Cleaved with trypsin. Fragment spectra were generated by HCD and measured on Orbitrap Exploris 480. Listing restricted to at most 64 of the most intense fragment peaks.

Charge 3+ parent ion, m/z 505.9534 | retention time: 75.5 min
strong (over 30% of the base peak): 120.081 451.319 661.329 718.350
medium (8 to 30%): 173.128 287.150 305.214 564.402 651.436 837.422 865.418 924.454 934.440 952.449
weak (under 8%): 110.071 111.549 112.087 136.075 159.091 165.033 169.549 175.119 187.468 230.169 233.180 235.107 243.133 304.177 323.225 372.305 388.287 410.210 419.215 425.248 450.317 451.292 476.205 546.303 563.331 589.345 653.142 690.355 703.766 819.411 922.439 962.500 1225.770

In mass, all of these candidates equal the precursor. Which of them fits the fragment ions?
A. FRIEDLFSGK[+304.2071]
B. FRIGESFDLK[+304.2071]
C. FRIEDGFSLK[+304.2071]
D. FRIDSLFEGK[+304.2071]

Answer: C
A count of matched b and y ions gives 4 for A, 7 for B, 9 for C and 2 for D.

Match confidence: very strong, 99%
Annotated peaks: 112.087 is immonium R-NH3, 120.081 is immonium F, 235.107 is internal FS, 243.133 is internal IE, 287.150 is b2-NH3, 304.177 is b2, 305.214 is intact tag, 451.319 is y1, 546.303 is b4, 564.402 is y2, 651.436 is y3, 661.329 is b5, 690.355 is a6, 718.350 is b6, 837.422 is a7, 865.418 is b7, 924.454 is a8, 934.440 is b8-H2O, 952.449 is b8